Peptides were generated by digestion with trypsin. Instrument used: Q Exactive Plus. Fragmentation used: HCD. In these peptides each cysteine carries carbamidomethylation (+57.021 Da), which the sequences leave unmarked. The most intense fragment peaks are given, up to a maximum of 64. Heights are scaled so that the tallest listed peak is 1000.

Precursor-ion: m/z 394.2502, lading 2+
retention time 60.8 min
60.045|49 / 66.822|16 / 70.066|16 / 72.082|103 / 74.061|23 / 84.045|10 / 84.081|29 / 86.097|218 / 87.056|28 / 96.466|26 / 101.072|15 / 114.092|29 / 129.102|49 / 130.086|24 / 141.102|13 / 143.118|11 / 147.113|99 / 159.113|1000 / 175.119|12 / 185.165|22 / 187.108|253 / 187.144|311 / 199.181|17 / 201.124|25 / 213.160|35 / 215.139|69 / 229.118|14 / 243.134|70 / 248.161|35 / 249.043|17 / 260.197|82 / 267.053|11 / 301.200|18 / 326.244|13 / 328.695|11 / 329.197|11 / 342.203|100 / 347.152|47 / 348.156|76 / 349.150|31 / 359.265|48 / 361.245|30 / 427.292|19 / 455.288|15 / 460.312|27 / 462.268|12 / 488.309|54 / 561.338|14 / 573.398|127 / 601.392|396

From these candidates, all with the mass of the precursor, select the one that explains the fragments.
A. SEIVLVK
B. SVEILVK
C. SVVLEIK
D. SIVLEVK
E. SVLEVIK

The peptide is SVLEVIK (E). b and y ions that find a matching peak: 2 for A, 5 for B, 5 for C, 3 for D and 7 for E.

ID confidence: very high
Ion assignments: 147.113 y1, 260.197 y2, 359.265 y3, 488.309 y4, 601.392 y5, 301.200 y5(2+), 187.108 b2, 129.102 y1-H2O, 130.086 y1-NH3, 60.045 a1, 159.113 a2, 185.165 int VL-CO, 201.124 int EV-CO, 213.160 int VL, 215.139 int LE-CO, 229.118 int EV, 243.134 int LE, 342.203 int VLE, 455.288 int LEVI, 72.082 V immonium, 84.045 E-H2O immonium, 84.081 K-NH3 immonium, 86.097 L/I immonium